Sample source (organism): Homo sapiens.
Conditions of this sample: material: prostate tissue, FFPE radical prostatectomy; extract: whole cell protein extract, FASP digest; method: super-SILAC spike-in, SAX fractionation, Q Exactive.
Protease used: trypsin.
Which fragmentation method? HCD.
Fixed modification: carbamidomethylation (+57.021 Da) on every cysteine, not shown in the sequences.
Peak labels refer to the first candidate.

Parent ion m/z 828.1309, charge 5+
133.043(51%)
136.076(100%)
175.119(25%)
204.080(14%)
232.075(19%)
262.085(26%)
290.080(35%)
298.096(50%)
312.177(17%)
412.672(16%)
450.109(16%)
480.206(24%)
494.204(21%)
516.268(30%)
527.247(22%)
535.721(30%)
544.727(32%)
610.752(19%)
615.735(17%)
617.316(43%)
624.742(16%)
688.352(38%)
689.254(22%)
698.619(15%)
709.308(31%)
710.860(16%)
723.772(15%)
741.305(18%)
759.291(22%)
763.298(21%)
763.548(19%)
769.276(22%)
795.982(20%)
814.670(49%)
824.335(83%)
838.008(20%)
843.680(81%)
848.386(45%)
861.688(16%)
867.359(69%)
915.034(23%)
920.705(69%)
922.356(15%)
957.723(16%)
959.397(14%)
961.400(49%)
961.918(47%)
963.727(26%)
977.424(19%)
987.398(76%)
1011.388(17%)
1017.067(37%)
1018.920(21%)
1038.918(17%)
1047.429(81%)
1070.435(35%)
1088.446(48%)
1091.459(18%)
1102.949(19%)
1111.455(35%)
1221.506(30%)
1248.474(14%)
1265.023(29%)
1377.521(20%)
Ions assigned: y1 (175.119), y2 (312.177), y4 (516.268), y5 (617.316), y6 (688.352), y7 (848.386), y8 (977.424), y9 (1091.459), y10(2+) (610.752), y16(2+) (961.400), y17(2+) (1018.920), y18(2+) (1047.429), y18(3+) (698.619), y19(2+) (1111.455), y19(3+) (741.305), y21(2+) (1221.506), y21(3+) (814.670), y22(2+) (1265.023), y22(3+) (843.680), y23(3+) (867.359), y24(3+) (920.705), y25(3+) (963.727), y26(3+) (1017.067), b2 (298.096), b7 (709.308), b8 (824.335), b8(2+) (412.672), b9 (987.398), b9(2+) (494.204), b10 (1088.446), b10(2+) (544.727), b11 (1248.474), b11(2+) (624.742), b12 (1377.521), b12(2+) (689.254), b13(2+) (769.276), y8-18(2+) (480.206), y18-17(2+) (1038.918), y19-17(2+) (1102.949), b10-18 (1070.435), b10-18(2+) (535.721), b11-18(2+) (615.735), a1 (133.043), CA-28 internal (204.080), CA internal (232.075), TC internal (262.085), CE internal (290.080), CEC internal (450.109), PGTGVD internal (527.247), imm. Y (136.076)
Proposed peptide: CHPGTGVDYTCECASGYQGDGRNCVDENECATGFHR (confident, 99%)
Mods: only the fixed ones; Chemical formula: C164H242N54O63S5; Calculated mass: 4135.5996 Da; Precursor mass error: +4.5 ppm; Source protein: Nidogen-2 (NID2, Q14112); Precursor neutral mass: 4135.618 Da